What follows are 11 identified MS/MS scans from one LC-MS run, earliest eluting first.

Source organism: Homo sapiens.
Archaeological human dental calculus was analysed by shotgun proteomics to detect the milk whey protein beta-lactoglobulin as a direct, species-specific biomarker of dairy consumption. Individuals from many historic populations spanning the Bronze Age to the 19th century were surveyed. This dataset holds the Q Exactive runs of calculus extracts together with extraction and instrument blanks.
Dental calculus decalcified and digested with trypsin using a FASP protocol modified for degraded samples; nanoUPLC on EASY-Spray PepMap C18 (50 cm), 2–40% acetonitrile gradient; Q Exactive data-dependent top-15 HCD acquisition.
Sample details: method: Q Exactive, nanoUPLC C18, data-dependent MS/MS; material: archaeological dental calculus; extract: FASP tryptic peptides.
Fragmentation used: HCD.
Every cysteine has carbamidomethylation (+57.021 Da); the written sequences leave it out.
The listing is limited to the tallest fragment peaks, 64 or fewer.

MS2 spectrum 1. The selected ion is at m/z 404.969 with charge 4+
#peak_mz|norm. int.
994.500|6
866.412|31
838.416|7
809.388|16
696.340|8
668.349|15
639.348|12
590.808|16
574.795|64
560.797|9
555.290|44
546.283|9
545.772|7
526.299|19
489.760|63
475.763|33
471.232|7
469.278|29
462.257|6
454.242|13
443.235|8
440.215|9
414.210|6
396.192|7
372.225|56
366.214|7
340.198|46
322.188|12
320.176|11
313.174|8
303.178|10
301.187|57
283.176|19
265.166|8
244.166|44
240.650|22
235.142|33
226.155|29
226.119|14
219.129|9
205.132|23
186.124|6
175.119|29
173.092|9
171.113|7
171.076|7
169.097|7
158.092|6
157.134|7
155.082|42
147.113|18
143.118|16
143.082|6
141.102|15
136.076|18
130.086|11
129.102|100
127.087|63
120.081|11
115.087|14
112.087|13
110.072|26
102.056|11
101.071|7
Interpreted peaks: {"y1": 147.113, "y2": 244.166, "y3": 301.187, "y4": 372.225, "y5": 469.278, "y5++": 235.142, "y6": 526.299, "y10++": 462.257, "y12++": 555.290, "y13++": 590.808, "b2": 155.082, "b3": 283.176, "b4": 340.198, "b5++": 219.129, "b10++": 454.242, "b11": 994.500, "b12++": 546.283, "b13++": 574.795, "y1-H2O": 129.102, "y1-NH3": 130.086, "y2-H2O": 226.155, "b3-H2O": 265.166, "b4-H2O": 322.188, "a2": 127.087, "internal PA-CO": 141.102, "internal PA": 169.097, "internal KG": 186.124, "internal GPA": 226.119, "internal AGER": 414.210, "imm E": 102.056, "imm R-NH3": 112.087}
What it could be:
- GPKGPAGERGSPGPAGPK [almost certain]
Protein match: Collagen alpha-1(I) chain (COL1A1, P02452)

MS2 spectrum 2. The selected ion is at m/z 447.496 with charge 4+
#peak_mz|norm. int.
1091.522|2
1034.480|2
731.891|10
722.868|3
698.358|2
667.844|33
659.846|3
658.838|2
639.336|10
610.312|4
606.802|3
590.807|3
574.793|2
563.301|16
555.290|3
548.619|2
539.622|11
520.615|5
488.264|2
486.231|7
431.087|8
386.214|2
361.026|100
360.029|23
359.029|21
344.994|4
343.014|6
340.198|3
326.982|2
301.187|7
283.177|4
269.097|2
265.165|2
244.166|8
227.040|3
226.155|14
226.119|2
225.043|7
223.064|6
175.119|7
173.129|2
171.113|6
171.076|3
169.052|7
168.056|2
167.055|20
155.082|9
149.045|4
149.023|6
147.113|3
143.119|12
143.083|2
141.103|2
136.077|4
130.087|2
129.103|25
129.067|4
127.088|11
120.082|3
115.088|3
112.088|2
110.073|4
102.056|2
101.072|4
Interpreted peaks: {"y1": 147.113, "y2": 244.166, "y3": 301.187, "y12++": 555.290, "y13++": 590.807, "y14++": 639.336, "y15++": 667.844, "y16++": 731.891, "y16+++": 488.264, "y17+++": 520.615, "y18+++": 539.622, "y19+++": 563.301, "b2": 171.113, "b15++": 659.846, "y1-H2O": 129.103, "y1-NH3": 130.087, "y2-H2O": 226.155, "y3-H2O": 283.177, "y15-H2O++": 658.838, "a2": 143.119, "internal AGP": 226.119, "internal GPKG": 340.198, "imm E": 102.056, "imm R-NH3": 112.088}
What it could be:
- VAGPKGPAGERGSPGPAGPK [almost certain]
Protein match: Collagen alpha-1(I) chain (COL1A1, P02452)

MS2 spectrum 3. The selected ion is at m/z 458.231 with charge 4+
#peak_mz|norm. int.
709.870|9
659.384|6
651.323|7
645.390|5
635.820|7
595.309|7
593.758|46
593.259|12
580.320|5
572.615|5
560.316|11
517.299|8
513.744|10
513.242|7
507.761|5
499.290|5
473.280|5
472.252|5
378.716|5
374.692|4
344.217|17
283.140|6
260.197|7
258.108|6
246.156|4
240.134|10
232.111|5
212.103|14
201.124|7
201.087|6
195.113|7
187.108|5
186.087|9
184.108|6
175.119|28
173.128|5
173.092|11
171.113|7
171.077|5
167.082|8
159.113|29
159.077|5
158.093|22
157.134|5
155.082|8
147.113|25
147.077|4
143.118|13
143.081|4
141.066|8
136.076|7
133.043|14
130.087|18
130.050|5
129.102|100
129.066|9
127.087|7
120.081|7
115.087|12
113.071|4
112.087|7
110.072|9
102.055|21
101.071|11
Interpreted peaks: {"y1": 147.113, "y2": 260.197, "y4": 517.299, "y5": 645.390, "y9++": 580.320, "y11++": 709.870, "b2": 212.103, "b3": 283.140, "b10++": 593.259, "y1-H2O": 129.102, "y1-NH3": 130.087, "y4-H2O": 499.290, "y6-H2O++": 378.716, "y8-NH3++": 507.761, "a2": 184.108, "imm Q": 101.071, "imm E": 102.055, "imm C(cam)": 133.043}
What it could be:
- PNAQ(deam)CVKQEEKEQIK [highly likely]
- PNAQCVKQEEKEQIK at M+1 [less likely]
A deamidated peptide is hard to tell from a heavier isotope of the unmodified one.

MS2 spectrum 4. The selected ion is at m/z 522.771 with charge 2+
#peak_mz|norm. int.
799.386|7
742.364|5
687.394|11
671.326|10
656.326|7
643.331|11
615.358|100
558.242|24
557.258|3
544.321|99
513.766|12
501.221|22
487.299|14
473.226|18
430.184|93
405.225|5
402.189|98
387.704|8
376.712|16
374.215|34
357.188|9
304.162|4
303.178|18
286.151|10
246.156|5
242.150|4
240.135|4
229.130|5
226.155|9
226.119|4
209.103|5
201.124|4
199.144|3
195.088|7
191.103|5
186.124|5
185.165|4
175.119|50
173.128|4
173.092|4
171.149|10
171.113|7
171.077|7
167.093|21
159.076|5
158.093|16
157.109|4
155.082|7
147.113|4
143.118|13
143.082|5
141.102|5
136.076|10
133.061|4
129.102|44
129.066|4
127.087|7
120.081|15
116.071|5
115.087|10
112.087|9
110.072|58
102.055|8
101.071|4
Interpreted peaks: {"y1": 175.119, "y2": 246.156, "y3": 303.178, "y4": 374.215, "y5": 487.299, "y6": 544.321, "y7": 615.358, "b3": 430.184, "b4": 501.221, "b5": 558.242, "b6": 671.326, "b7": 742.364, "b8": 799.386, "y1-H2O": 157.109, "y1-NH3": 158.093, "y2-NH3": 229.130, "y3-NH3": 286.151, "y4-NH3": 357.188, "a3": 402.189, "a4": 473.226, "a6": 643.331, "precursor-H2O++": 513.766, "internal AG-CO": 101.071, "internal AA-CO": 115.087, "internal AG": 129.066, "internal AA": 143.082, "internal GL-CO": 143.118, "internal GL": 171.113, "internal AGL": 242.150, "imm R-NH3": 112.087}
What it could be:
- (ac)-CRAAGLAGAR [almost certain]

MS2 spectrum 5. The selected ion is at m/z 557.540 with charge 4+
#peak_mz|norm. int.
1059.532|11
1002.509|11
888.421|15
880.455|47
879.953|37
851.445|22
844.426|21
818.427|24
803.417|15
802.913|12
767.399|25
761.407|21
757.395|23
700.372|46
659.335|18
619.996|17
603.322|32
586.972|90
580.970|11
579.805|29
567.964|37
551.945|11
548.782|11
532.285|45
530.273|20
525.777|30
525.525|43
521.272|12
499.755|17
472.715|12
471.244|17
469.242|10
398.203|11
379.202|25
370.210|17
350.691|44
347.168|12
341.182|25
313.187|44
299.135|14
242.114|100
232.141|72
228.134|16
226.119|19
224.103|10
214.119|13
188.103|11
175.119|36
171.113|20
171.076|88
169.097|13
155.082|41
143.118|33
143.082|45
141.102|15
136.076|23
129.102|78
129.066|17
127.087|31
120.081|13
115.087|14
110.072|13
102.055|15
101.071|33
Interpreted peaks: {"y1": 175.119, "y2": 232.141, "y3": 347.168, "y5": 532.285, "y6": 603.322, "y7": 700.372, "y7++": 350.691, "y8": 757.395, "y8++": 379.202, "y9": 844.426, "y10++": 471.244, "y11++": 499.755, "y17++": 767.399, "y18++": 802.913, "y19++": 851.445, "y19+++": 567.964, "y20++": 879.953, "y20+++": 586.972, "y21+++": 619.996, "y24++++": 525.525, "b2": 129.066, "b3": 226.119, "b6": 469.242, "b14++": 579.805, "a2": 101.071, "internal PG-CO": 127.087, "internal AP-CO": 141.102, "internal PG": 155.082, "internal AP": 169.097, "internal PGS-H2O": 224.103, "internal PGS": 242.114, "internal GPSG": 299.135, "internal PGSV": 341.182, "internal PGSVG": 398.203, "y24++++ isotope": 525.777, "y18++ isotope": 803.417, "y20++ isotope": 880.455}
What it could be:
- GAPGSVGPAGPRGPAGPSGPAGKDGR [almost certain]
Protein match: Collagen alpha-2(I) chain (COL1A2, P08123)

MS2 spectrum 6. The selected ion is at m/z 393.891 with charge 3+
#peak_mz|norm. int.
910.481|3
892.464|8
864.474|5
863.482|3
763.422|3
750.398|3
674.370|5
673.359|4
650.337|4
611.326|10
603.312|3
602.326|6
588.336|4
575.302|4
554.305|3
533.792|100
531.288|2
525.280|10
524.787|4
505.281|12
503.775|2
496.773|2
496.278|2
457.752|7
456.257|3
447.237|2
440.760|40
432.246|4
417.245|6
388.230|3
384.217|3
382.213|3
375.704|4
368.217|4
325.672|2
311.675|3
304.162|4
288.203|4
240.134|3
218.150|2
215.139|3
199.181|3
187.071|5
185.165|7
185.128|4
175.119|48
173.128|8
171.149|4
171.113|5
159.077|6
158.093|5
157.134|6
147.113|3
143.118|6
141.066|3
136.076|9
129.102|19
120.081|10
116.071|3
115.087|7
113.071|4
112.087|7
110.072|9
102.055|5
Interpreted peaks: {"y1": 175.119, "y2": 304.162, "y3": 417.245, "y5": 611.326, "y6++": 384.217, "y7++": 440.760, "y8++": 505.281, "y9++": 533.792, "b2": 171.113, "b7": 763.422, "b7++": 382.213, "y1-NH3": 158.093, "y4-H2O": 456.257, "y6-NH3": 750.398, "y6-NH3++": 375.704, "y7-NH3": 863.482, "y7-NH3++": 432.246, "y8-H2O++": 496.278, "y9-H2O++": 524.787, "y9-NH3++": 525.280, "a2": 143.118, "internal GE-CO": 159.077, "internal GE": 187.071, "imm E": 102.055, "imm H": 110.072, "imm R-NH3": 112.087}
What it could be:
- LGELRHGLER [almost certain]

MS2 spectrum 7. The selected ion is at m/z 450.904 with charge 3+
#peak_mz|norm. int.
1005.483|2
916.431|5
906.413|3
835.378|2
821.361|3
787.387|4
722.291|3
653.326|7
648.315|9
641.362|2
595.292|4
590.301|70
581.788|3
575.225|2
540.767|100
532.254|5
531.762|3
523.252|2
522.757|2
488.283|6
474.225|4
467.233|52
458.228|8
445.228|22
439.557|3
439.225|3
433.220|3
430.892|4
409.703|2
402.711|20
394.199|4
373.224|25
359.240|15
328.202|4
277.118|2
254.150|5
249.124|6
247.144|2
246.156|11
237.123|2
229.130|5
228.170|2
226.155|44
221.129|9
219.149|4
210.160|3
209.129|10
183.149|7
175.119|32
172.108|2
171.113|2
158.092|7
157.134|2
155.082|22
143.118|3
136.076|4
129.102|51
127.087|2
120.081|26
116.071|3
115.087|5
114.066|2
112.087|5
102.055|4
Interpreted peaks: {"y1": 175.119, "y2": 246.156, "y3": 359.240, "y4": 488.283, "y5": 648.315, "y6++": 402.711, "y7++": 467.233, "y8++": 540.767, "y9++": 590.301, "b1": 172.108, "y1-NH3": 158.092, "y2-NH3": 229.130, "y6-NH3": 787.387, "y6-NH3++": 394.199, "y7-NH3": 916.431, "y7-H2O++": 458.228, "y8-H2O++": 531.762, "y8-NH3++": 532.254, "y9-NH3++": 581.788, "b2-NH3": 254.150, "b2-H2O++": 127.087, "precursor-NH3+++": 445.228, "internal VF-CO": 219.149, "internal VF": 247.144, "internal FE-CO": 249.124, "internal FE": 277.118, "internal FER": 433.220, "internal ERCE": 575.225, "imm E": 102.055, "imm R-NH3": 112.087, "imm F": 120.081}
What it could be:
- (carb)-KVFERCELAR [almost certain]
Protein match: Lysozyme C (LYZ, P61626)

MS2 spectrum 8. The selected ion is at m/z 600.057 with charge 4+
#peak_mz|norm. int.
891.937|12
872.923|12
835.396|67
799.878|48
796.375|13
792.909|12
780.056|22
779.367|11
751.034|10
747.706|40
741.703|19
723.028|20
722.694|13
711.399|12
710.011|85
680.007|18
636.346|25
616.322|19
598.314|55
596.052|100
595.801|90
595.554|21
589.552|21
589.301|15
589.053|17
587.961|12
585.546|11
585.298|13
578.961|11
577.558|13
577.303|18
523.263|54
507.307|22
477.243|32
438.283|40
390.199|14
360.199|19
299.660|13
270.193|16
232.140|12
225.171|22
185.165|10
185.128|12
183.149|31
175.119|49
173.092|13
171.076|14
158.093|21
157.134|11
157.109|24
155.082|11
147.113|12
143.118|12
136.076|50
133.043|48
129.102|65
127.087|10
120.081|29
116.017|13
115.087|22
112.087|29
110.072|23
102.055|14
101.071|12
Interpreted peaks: {"y1": 175.119, "y2": 232.140, "y3": 360.199, "y4": 523.263, "y5": 636.346, "y6": 796.375, "y11+++": 477.243, "y18+++": 710.011, "y19+++": 747.706, "b2": 270.193, "b4": 438.283, "b5": 598.314, "b5++": 299.660, "b6": 711.399, "b15+++": 587.961, "b17+++": 680.007, "b18+++": 722.694, "b19+++": 741.703, "y1-H2O": 157.109, "y1-NH3": 158.093, "y13-NH3++": 799.878, "y14-NH3++": 835.396, "y15-NH3++": 891.937, "b2-NH3++": 127.087, "b14-NH3++": 792.909, "b15-NH3++": 872.923, "precursor-H2O++++": 595.554, "precursor-NH3++++": 595.801, "internal IA-CO": 157.134, "internal IA": 185.128, "imm Q": 101.071, "imm E": 102.055, "imm R-NH3": 112.087, "imm C(cam)": 133.043, "imm Y": 136.076, "precursor-NH3++++ isotope": 596.052, "b18+++ isotope": 723.028}
What it could be:
- RIPACIAGERRYGTCIYQGR [almost certain]

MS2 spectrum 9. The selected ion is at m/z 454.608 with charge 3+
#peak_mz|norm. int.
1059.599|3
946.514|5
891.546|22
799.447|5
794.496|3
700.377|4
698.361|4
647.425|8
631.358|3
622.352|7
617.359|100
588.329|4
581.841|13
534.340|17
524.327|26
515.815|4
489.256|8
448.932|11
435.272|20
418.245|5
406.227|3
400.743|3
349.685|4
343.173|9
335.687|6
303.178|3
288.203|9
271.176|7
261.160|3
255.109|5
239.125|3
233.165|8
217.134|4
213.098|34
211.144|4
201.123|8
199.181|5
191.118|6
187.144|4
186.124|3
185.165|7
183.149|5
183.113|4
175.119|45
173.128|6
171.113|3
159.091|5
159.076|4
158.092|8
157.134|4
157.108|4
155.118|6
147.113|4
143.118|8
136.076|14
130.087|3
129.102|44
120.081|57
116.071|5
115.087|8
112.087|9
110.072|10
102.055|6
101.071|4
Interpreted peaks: {"y1": 175.119, "y2": 288.203, "y3": 435.272, "y4": 534.340, "y5": 647.425, "y6": 794.496, "y7": 891.546, "y8++": 524.327, "y9++": 581.841, "y10++": 617.359, "y1-H2O": 157.108, "y1-NH3": 158.092, "y2-NH3": 271.176, "y3-NH3": 418.245, "y8-NH3++": 515.815, "b2-NH3": 183.113, "b6-NH3": 698.361, "b6-NH3++": 349.685, "b7-NH3++": 406.227, "precursor-NH3+++": 448.932, "internal FL-CO": 233.165, "internal FL": 261.160, "internal AN(deam)R": 343.173, "imm R-NH3": 112.087, "imm F": 120.081}
What it could be:
- KAN(deam)RPFLVFIR [almost certain]
Protein match: Antithrombin-III (SERPINC1, P01008)

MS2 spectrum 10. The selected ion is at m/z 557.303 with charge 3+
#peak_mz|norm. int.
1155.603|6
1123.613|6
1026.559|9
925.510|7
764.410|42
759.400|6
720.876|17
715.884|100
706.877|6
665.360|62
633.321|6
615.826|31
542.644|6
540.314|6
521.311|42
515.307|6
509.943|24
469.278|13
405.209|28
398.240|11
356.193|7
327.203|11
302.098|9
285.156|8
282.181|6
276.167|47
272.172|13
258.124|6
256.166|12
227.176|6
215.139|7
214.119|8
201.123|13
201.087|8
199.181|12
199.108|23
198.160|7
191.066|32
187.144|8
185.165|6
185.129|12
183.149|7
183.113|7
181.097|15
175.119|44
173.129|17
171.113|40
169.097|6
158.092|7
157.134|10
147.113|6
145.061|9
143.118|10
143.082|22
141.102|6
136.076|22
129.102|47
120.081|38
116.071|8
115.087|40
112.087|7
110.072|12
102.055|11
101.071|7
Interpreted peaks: {"y1": 175.119, "y2": 276.167, "y3": 405.209, "y5": 633.321, "y10++": 615.826, "y11++": 665.360, "y12++": 715.884, "y13++": 764.410, "y13+++": 509.943, "b2": 143.082, "y1-NH3": 158.092, "y12-H2O++": 706.877, "a2": 115.087, "imm E": 102.055, "imm R-NH3": 112.087}
What it could be:
- AAPTVDLNRVLN(deam)ETR [highly likely]
Protein match: Keratin, type I cuticular Ha1 (KRT31, Q15323)

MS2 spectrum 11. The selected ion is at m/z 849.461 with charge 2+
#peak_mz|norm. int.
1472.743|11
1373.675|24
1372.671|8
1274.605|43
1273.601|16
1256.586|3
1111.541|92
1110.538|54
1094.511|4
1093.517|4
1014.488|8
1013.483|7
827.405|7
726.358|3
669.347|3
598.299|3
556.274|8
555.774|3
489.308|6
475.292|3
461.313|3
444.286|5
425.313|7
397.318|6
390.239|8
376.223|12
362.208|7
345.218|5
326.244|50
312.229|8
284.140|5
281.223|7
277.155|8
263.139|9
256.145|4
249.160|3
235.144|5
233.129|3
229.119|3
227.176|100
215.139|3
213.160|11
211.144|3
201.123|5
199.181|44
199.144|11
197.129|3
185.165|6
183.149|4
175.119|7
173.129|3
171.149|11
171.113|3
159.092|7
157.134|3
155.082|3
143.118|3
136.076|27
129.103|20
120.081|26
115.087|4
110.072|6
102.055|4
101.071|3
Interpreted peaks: {"y4": 598.299, "y5": 726.358, "y6": 827.405, "y7": 1013.483, "y8": 1110.538, "y8++": 555.774, "y9": 1273.601, "y10": 1372.671, "b2": 227.176, "b3": 326.244, "b4": 425.313, "y8-NH3": 1093.517, "y9-NH3": 1256.586, "a2": 199.181, "a4": 397.318, "internal VV-CO": 171.149, "internal LV-CO": 185.165, "internal VV": 199.144, "internal LV": 213.160, "internal VY-CO": 235.144, "internal PW-CO": 256.145, "internal VY": 263.139, "internal PW": 284.140, "internal LVV": 312.229, "internal VVY": 362.208, "internal LVVY": 475.292, "internal PWTQR": 669.347, "imm Q": 101.071, "imm E": 102.055, "imm F": 120.081, "imm Y": 136.076, "imm W": 159.092, "y7 isotope": 1014.488, "y8-NH3 isotope": 1094.511}
What it could be:
- LLVVYPWTQRFFE [almost certain]